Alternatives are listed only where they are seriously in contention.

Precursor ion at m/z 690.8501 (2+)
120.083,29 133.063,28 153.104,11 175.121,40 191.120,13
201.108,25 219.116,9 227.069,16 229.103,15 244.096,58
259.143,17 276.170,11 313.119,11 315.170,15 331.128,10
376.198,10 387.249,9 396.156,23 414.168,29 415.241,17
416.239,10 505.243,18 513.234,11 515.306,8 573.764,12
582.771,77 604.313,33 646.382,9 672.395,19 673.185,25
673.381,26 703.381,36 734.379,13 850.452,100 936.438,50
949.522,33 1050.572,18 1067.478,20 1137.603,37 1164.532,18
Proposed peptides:
* DQSTVFVVENSR | 99%
Mods: none; Molecular formula: C58H93N17O22; Precursor error: +12.7 ppm; Intensity explained: 50%; Bonds covered: 9 of 11; From protein: Recombination protein RecR (recR, A0AB35G1A2); Measured neutral mass: 1379.686 Da; Order not fixed by the main ion series: D1-Q2, N10-S11
Fragment assignments:
ion	m/z
y1	175.12
y3	376.20
y4	505.24
y5	604.31
y6	703.38
y7	850.45
y8	949.52
y9	1050.57
y10	1137.60
b2	244.10
b3	331.13
b2-NH3	227.07
b3-H2O	313.12
b4-H2O	414.17
b5-H2O	513.23
F immonium	120.08

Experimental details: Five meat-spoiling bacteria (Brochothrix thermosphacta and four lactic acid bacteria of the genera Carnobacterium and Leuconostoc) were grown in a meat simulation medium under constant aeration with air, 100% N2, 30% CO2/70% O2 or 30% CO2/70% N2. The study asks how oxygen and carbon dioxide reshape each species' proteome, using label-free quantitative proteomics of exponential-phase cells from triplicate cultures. Conditions of this sample: material: bacterial cells; medium: meat simulation medium; time: exponential growth phase. Digest: trypsin. For these measurements the instrument was Q Exactive HF-X and fragmentation was done by HCD.